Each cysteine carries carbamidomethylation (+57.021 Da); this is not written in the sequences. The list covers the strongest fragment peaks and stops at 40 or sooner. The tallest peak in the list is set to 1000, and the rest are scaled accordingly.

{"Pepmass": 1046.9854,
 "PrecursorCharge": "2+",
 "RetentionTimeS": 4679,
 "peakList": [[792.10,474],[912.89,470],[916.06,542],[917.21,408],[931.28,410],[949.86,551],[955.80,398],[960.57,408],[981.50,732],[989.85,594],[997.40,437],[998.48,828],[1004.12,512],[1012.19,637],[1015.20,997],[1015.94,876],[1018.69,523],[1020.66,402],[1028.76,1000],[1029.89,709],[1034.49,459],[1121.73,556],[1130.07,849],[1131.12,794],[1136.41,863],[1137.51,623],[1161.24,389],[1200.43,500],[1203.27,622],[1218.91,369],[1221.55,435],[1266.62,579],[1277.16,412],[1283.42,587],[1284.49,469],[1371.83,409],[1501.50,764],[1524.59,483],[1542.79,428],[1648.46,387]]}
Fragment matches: 1136.41 -> y9, 1283.42 -> y10 +F, 1501.50 -> y12 +SM, 1648.46 -> y13 +F, 931.28 -> y15 2+ +NV, 1137.51 -> y9 M+1, 1284.49 -> y10 M+1
Match: GSSNVFSMFDQTQIQEFK
Confidence: confident
Modifications: none; Mass error: -0.4 ppm; Bonds covered: 5 of 17; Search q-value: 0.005; Cleavage: one end was not made by the enzyme; Residues the ladder does not order: G1-S3, N4-V5, S7-M8, D10-K18

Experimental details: The protease used was trypsin. Precursor fragmentation: CID. Fragments were measured at unit resolution, so match them within 0.5 m/z.